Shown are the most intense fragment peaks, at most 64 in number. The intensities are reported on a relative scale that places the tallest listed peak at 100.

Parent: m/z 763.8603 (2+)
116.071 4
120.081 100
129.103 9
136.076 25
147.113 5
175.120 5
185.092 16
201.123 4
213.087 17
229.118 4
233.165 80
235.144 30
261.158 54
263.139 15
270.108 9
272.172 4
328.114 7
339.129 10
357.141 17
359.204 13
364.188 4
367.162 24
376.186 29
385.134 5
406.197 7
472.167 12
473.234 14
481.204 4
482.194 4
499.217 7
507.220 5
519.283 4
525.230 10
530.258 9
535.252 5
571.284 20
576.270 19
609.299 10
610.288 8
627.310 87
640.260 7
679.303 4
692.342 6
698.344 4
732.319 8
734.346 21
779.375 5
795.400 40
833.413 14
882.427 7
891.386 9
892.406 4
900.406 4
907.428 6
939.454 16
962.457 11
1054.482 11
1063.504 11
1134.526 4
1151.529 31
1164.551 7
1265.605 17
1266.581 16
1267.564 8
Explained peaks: {"y1": 147.11, "y5": 530.26, "y6": 627.31, "y7": 698.34, "y8": 795.40, "y9": 882.43, "y10": 939.45, "y12(2+)": 576.27, "b2": 261.16, "b3": 376.19, "b4": 473.23, "b7": 732.32, "b9": 900.41, "b11": 1054.48, "b12": 1151.53, "b13": 1266.58, "y1-18": 129.10, "y6-18": 609.30, "y6-17": 610.29, "a2": 233.17, "internal SP": 185.09, "internal LD-28": 201.12, "internal DP": 213.09, "internal LD": 229.12, "internal PDG": 270.11, "internal DPD": 328.11, "internal PDGS": 357.14, "internal PGPD": 367.16, "internal DPDG": 385.13, "internal PGPDN": 481.20, "internal PDGSPA": 525.23, "internal PAPGPD": 535.25, "immonium F": 120.08}
Match: FLDPDGSPAPGPDNK, near certain
Modifications: none
Explained intensity: 69%
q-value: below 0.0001
Source protein: Non-haem dioxygenase N-terminal domain-containing protein (MXAN_3878, Q1D5L5)
Location: 257-271
Taxon: Myxococcus xanthus

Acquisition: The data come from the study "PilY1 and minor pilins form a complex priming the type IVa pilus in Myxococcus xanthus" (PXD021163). The sample originates from Myxococcus xanthus DK 1622. Proteins were digested with trypsin. MS used: Q Exactive.